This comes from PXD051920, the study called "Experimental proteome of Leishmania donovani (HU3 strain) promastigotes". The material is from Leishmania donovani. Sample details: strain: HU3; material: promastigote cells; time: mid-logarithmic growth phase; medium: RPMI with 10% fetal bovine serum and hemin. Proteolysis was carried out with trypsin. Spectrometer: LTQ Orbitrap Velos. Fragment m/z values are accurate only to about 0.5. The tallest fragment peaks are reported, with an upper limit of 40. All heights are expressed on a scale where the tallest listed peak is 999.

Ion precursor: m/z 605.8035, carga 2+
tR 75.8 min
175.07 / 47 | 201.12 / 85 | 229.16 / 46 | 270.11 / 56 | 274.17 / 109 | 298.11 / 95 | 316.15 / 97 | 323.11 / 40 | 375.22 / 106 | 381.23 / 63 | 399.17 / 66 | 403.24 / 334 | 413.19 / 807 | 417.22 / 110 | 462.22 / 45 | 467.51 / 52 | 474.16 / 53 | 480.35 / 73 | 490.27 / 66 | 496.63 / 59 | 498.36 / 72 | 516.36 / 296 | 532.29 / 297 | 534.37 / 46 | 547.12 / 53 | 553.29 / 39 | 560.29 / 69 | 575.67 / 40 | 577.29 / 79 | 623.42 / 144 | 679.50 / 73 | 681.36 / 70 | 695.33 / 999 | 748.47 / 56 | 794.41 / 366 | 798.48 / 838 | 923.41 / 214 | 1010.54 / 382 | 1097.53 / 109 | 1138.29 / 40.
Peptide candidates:
* ISSEVYEEVR (very strong)
Mods: none
Elemental formula: C52H83N13O20
Observed mass: 1209.592 Da
Fragment ions:
175.07 / 47 "y1" | 201.12 / 85 "b2" | 229.16 / 46 "?" | 270.11 / 56 "b3-H2O" | 274.17 / 109 "y2" | 298.11 / 95 "?" | 316.15 / 97 "?" | 323.11 / 40 "?" | 375.22 / 106 "?" | 381.23 / 63 "?" | 399.17 / 66 "b4-H2O" | 403.24 / 334 "y3" | 413.19 / 807 "?" | 417.22 / 110 "b4" | 462.22 / 45 "y7 2+" | 467.51 / 52 "?" | 474.16 / 53 "?" | 480.35 / 73 "?" | 490.27 / 66 "?" | 496.63 / 59 "?" | 498.36 / 72 "b5-H2O" | 516.36 / 296 "b5" | 532.29 / 297 "y4" | 534.37 / 46 "?" | 547.12 / 53 "?" | 553.29 / 39 "?" | 560.29 / 69 "?" | 575.67 / 40 "?" | 577.29 / 79 "?" | 623.42 / 144 "?" | 679.50 / 73 "b6" | 681.36 / 70 "?" | 695.33 / 999 "y5" | 748.47 / 56 "?" | 794.41 / 366 "y6" | 798.48 / 838 "?" | 923.41 / 214 "y7" | 1010.54 / 382 "y8" | 1097.53 / 109 "y9" | 1138.29 / 40 "?".